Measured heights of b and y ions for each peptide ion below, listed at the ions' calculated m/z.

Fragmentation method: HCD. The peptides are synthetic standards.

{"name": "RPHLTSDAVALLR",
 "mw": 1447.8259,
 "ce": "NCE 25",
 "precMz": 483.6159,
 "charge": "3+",
 "masses": [175.12, 196.11, 236.67, 252.66, 254.16, 286.20, 288.20, 303.18, 346.70, 391.22, 401.29, 404.21, 439.73, 472.32, 489.26, 504.30, 524.78, 571.39, 598.34, 605.35, 642.43, 692.38, 757.46, 807.41, 844.49, 878.45, 945.54, 977.52],
 "heights": [4.0, 2.0, 3.0, 9.0, 24.0, 7.0, 8.0, 17.0, 5.0, 17.0, 25.0, 60.0, 69.0, 100.0, 15.0, 9.0, 7.0, 32.0, 10.0, 4.0, 14.0, 2.0, 9.0, 9.0, 14.0, 24.0, 7.0, 2.0],
 "annotation": ["y1", "b3++", "y4++", "b4++", "b2", "y5++", "y2", "b5++", "b6++", "b3", "y3", "b7++", "b8++", "y4", "b9++", "b4", "b10++", "y5", "y11++", "b5", "y6", "b6", "y7", "b7", "y8", "b8", "y9", "b9"]}

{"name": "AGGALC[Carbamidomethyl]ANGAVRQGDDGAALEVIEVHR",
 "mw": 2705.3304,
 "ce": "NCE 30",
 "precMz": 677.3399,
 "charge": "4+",
 "masses": [129.07, 175.12, 186.09, 257.12, 312.18, 327.19, 370.21, 376.72, 411.25, 441.25, 497.79, 530.24, 533.31, 540.29, 597.34, 601.28, 613.81, 621.99, 642.32, 653.37, 702.69, 726.37, 752.44, 757.34, 779.72, 785.85, 817.41, 821.37, 843.38, 856.89, 881.48, 913.43, 932.49, 968.01, 977.96, 994.57, 996.52, 1053.54, 1065.61, 1089.06, 1169.07],
 "heights": [11.0, 24.0, 51.0, 53.0, 18.0, 16.0, 20.0, 11.0, 30.0, 10.0, 15.0, 7.0, 10.0, 71.0, 2.0, 8.0, 6.0, 2.0, 2.0, 100.0, 10.0, 17.0, 78.0, 3.0, 35.0, 12.0, 12.0, 15.0, 6.0, 20.0, 91.0, 6.0, 9.0, 2.0, 6.0, 26.0, 15.0, 19.0, 19.0, 13.0, 6.0],
 "annotation": ["b2", "y1", "b3", "b4", "y2", "y5++", "b5", "y6++", "y3", "y7++", "y8++", "b6", "y9++", "y4", "y11++", "b7", "b13++", "y17+++", "b14++", "y5", "y20+++", "y21+++", "y6", "b16++", "y22+++", "b17++", "y23+++", "b18++", "b10", "b19++", "y7", "b20++", "y17++", "y18++", "b21++", "y8", "y19++", "y20++", "y9", "y21++", "y22++"]}

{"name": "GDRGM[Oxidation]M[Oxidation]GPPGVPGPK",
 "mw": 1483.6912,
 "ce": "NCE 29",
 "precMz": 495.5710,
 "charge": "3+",
 "masses": [147.11, 199.62, 244.17, 267.11, 301.19, 326.19, 340.63, 369.14, 374.72, 398.24, 417.67, 494.70, 497.31, 533.21, 544.24, 554.33, 578.78, 651.38, 680.25, 737.27, 748.44, 805.46, 988.40],
 "heights": [5.0, 3.0, 4.0, 3.0, 2.0, 6.0, 6.0, 29.0, 30.0, 41.0, 10.0, 3.0, 2.0, 8.0, 2.0, 10.0, 1.0, 100.0, 3.0, 35.0, 35.0, 8.0, 1.0],
 "annotation": ["y1", "y4++", "y2", "b5++", "y3", "y7++", "b6++", "b7++", "y8++", "y4", "b8++", "b10++", "y5", "b5", "b11++", "y6", "y12++", "y7", "b6", "b7", "y8", "y9", "b10"]}

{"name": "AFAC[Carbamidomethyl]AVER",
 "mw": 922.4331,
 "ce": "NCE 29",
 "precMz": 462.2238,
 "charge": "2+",
 "masses": [175.12, 219.11, 290.15, 304.16, 317.65, 353.17, 403.23, 426.71, 474.27, 634.30, 705.33, 852.40],
 "heights": [8.0, 35.0, 5.0, 4.0, 7.0, 4.0, 9.0, 3.0, 28.0, 45.0, 100.0, 3.0],
 "annotation": ["y1", "b2", "b3", "y2", "y5++", "y6++", "y3", "y7++", "y4", "y5", "y6", "y7"]}

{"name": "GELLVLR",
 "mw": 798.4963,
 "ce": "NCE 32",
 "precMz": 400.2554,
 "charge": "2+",
 "masses": [175.12, 187.07, 288.20, 300.16, 387.27, 500.36, 613.44],
 "heights": [63.0, 47.0, 23.0, 14.0, 79.0, 100.0, 73.0],
 "annotation": ["y1", "b2", "y2", "b3", "y3", "y4", "y5"]}

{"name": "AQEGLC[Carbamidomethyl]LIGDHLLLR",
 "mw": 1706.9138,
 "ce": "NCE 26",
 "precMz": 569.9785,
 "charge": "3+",
 "masses": [175.12, 200.10, 288.20, 326.22, 329.15, 386.17, 401.29, 412.24, 468.78, 514.37, 525.33, 605.34, 651.43, 661.88, 690.40, 754.92, 766.46, 823.48, 936.56, 1049.65, 1209.68],
 "heights": [5.0, 47.0, 3.0, 2.0, 8.0, 1.0, 4.0, 8.0, 8.0, 3.0, 7.0, 24.0, 5.0, 8.0, 47.0, 100.0, 4.0, 27.0, 16.0, 6.0, 3.0],
 "annotation": ["y1", "b2", "y2", "y5++", "b3", "b4", "y3", "y7++", "y8++", "y4", "y9++", "y10++", "y5", "y11++", "y12++", "y13++", "y6", "y7", "y8", "y9", "y10"]}

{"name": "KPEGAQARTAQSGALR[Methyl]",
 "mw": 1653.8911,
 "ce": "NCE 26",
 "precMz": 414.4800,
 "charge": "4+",
 "masses": [151.61, 187.13, 189.13, 215.64, 226.15, 242.13, 259.16, 302.22, 306.16, 355.20, 373.26, 380.20, 412.22, 419.73, 430.28, 470.25, 483.26, 487.28, 505.77, 517.31, 522.80, 569.80, 586.83, 611.31, 613.32, 641.83, 677.35],
 "heights": [2.0, 4.0, 15.0, 3.0, 7.0, 1.0, 6.0, 45.0, 3.0, 2.0, 37.0, 2.0, 15.0, 4.0, 54.0, 10.0, 23.0, 3.0, 100.0, 63.0, 14.0, 72.0, 4.0, 7.0, 7.0, 17.0, 2.0],
 "annotation": ["y2++", "y3++", "y1", "y4++", "b2", "b5++", "y5++", "y2", "b6++", "b3", "y3", "b11+++", "b4", "b8++", "y4", "b9++", "b5", "y9++", "b10++", "y5", "y10++", "b11++", "y11++", "b6", "b12++", "b13++", "b14++"]}